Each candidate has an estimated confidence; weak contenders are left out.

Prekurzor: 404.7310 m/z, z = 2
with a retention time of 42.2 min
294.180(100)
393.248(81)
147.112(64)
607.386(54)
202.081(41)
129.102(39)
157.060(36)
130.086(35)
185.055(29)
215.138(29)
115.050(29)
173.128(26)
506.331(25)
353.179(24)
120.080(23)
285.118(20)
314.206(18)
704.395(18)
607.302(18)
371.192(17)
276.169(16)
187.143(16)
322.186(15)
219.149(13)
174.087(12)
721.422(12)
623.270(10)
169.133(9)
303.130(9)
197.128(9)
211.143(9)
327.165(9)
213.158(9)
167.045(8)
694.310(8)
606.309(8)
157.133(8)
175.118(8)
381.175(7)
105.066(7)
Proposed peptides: {"SNTIVFK": "95%"}
Calculated monoisotopic mass: 807.4491 Da; Mass error: -2.0 ppm; Explained intensity: 65%; Bond coverage: 6 of 6; Measured neutral mass: 807.447 Da; Order not fixed by the main ion series: none
Marked peaks: 120.080 immonium F, 129.102 y1-H2O+, 130.086 y1-NH3+, 147.112 y1+, 174.087 a2+, 185.055 b2-NH3+, 187.143 int. TI-CO, 197.128 int. TI-H2O, 202.081 b2+, 213.158 int. IV, 215.138 int. TI, 276.169 y2-H2O+, 285.118 b3-H2O+, 294.180 y2+, 303.130 b3+, 314.206 int. TIV, 393.248 y3+, 506.331 y4+, 704.395 y6-NH3+, 721.422 y6+

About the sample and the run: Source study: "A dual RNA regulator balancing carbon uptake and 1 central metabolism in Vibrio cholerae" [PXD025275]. The specimen is from Vibrio cholerae O1 biovar El Tor str. N16961. Conditions of this sample: material: cell lysate immunoprecipitate; genotype: wild type with SPA-tagged vcdP over-expression plasmid; treatment: anti-FLAG pull-down; medium: LB; time: mid-log phase. The peptides come from proteins digested with trypsin. Acquisition: HCD on Q Exactive Plus.